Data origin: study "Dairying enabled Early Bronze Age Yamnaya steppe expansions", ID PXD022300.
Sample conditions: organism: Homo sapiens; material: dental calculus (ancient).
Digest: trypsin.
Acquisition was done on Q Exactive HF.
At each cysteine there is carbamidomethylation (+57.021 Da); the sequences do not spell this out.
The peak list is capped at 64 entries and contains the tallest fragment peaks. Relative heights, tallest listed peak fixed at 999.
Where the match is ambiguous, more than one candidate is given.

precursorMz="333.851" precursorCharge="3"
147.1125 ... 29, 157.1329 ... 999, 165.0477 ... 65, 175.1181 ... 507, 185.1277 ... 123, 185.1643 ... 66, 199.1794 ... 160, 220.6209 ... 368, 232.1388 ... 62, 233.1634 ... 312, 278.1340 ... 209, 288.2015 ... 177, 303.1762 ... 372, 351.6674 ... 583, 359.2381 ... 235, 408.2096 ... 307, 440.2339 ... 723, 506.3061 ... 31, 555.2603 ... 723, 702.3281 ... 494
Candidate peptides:
* AIIFDHAGR (0.50)
* AILFDHAGR (0.50)
I/L variants: identical fragment masses.
Fragment assignments (best match):
147.1125 ... 29 [?], 157.1329 ... 999 [a2], 165.0477 ... 65 [?], 175.1181 ... 507 [y1], 185.1277 ... 123 [b2], 185.1643 ... 66 [?], 199.1794 ... 160 [?], 220.6209 ... 368 [y4(2+)], 232.1388 ... 62 [y2], 233.1634 ... 312 [?], 278.1340 ... 209 [y5(2+)], 288.2015 ... 177 [?], 303.1762 ... 372 [y3], 351.6674 ... 583 [y6(2+)], 359.2381 ... 235 [?], 408.2096 ... 307 [y7(2+)], 440.2339 ... 723 [y4], 506.3061 ... 31 [?], 555.2603 ... 723 [y5], 702.3281 ... 494 [y6]